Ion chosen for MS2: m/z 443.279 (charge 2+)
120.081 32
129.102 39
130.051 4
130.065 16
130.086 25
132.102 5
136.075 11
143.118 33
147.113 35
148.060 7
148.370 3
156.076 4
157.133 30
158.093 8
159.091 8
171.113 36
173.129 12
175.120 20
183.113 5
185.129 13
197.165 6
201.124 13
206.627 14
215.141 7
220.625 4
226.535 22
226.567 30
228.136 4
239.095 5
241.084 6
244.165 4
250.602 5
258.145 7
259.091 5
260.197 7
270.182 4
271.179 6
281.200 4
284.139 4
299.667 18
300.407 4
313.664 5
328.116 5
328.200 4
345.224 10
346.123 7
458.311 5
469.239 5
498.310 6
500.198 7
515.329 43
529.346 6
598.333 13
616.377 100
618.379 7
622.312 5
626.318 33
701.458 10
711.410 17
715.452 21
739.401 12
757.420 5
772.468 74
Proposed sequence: LGVTGIGLR
Assignment confidence: very high
Theoretical neutral mass: 884.5444 Da; Species: Fervidobacterium changbaicum; Residues whose order the peaks leave open: G7-L8
Explained peaks:
120.081 32 n/a
129.102 39 n/a
130.051 4 n/a
130.065 16 n/a
130.086 25 n/a
132.102 5 n/a
136.075 11 n/a
143.118 33 a2
147.113 35 n/a
148.060 7 n/a
148.370 3 n/a
156.076 4 n/a
157.133 30 n/a
158.093 8 y1-NH3
159.091 8 n/a
171.113 36 b2
173.129 12 n/a
175.120 20 y1
183.113 5 n/a
185.129 13 n/a
197.165 6 n/a
201.124 13 n/a
206.627 14 n/a
215.141 7 n/a
220.625 4 n/a
226.535 22 n/a
226.567 30 n/a
228.136 4 internal GIG
239.095 5 n/a
241.084 6 n/a
244.165 4 n/a
250.602 5 n/a
258.145 7 internal GVT
259.091 5 n/a
260.197 7 n/a
270.182 4 b3
271.179 6 y2-NH3
281.200 4 n/a
284.139 4 n/a
299.667 18 n/a
300.407 4 n/a
313.664 5 n/a
328.116 5 n/a
328.200 4 y3-NH3
345.224 10 y3
346.123 7 n/a
458.311 5 y4
469.239 5 n/a
498.310 6 y5-NH3
500.198 7 n/a
515.329 43 y5
529.346 6 n/a
598.333 13 n/a
616.377 100 y6
618.379 7 n/a
622.312 5 n/a
626.318 33 n/a
701.458 10 n/a
711.410 17 n/a
715.452 21 y7
739.401 12 n/a
757.420 5 n/a
772.468 74 y8

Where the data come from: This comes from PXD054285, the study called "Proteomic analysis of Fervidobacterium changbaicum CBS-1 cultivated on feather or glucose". The sample originates from Fervidobacterium changbaicum. Conditions of this sample: strain: CBS-1; genome: CP026721. Peptides were produced with trypsin as the protease. MS instrument: Orbitrap Exploris 480.